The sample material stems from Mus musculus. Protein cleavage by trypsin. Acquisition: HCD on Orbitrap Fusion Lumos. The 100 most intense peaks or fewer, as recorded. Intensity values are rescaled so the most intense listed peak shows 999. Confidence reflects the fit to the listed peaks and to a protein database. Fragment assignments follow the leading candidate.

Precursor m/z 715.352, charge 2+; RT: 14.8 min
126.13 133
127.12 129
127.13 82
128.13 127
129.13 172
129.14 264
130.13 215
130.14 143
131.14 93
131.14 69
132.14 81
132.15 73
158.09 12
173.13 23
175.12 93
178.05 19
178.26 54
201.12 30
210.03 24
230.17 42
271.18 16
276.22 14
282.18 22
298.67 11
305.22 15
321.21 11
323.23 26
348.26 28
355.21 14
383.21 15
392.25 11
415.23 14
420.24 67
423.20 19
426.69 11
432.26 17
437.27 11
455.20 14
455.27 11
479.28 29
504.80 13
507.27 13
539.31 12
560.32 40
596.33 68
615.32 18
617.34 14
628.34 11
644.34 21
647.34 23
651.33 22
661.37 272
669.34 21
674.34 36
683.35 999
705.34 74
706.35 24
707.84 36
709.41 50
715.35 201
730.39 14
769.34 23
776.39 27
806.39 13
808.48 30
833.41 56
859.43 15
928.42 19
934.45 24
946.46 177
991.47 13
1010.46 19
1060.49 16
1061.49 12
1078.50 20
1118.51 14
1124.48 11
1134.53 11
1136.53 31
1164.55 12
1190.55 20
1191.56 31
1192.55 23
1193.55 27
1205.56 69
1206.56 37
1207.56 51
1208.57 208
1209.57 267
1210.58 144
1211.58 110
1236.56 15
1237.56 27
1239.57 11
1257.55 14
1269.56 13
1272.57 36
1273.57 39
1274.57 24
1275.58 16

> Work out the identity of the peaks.
175.12 = y1 +R, 432.26 = y4 +GSI, 560.32 = y6 +GA, 661.37 = y7 +T, 776.39 = y8 +D, 1010.46 = y10 +SM[Oxidation], 420.24 = b1 +[TMTpro]-D, 507.27 = b2 +S, 769.34 = b4 +M[Oxidation]D, 158.09 = y1-NH3, 271.18 = y2-NH3, 415.23 = y4-NH3, 644.34 = y7-NH3, 859.43 = y9-CH4SO, 946.46 = y10-CH4SO, 705.34 = b4-CH4SO, 991.47 = b8-CH4SO, 1078.50 = b9-CH4SO, 1124.48 = b9-H2O, 1237.56 = b10-H2O, 392.25 = a1, 479.28 = a2, 683.35 = parent-CH4SO 2+, 715.35 = parent 2+, 305.22 = intact tag, 126.13 = reporter, 127.12 = reporter, 127.13 = reporter, 128.13 = reporter, 129.13 = reporter, 129.14 = reporter, 130.13 = reporter, 130.14 = reporter, 131.14 = reporter, 131.14 = reporter, 132.14 = reporter, 132.15 = reporter, 706.35 = b4-CH4SO 13C

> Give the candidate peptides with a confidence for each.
{"[TMTpro]-DSM[Oxidation]DTGAGSIR": "confident"}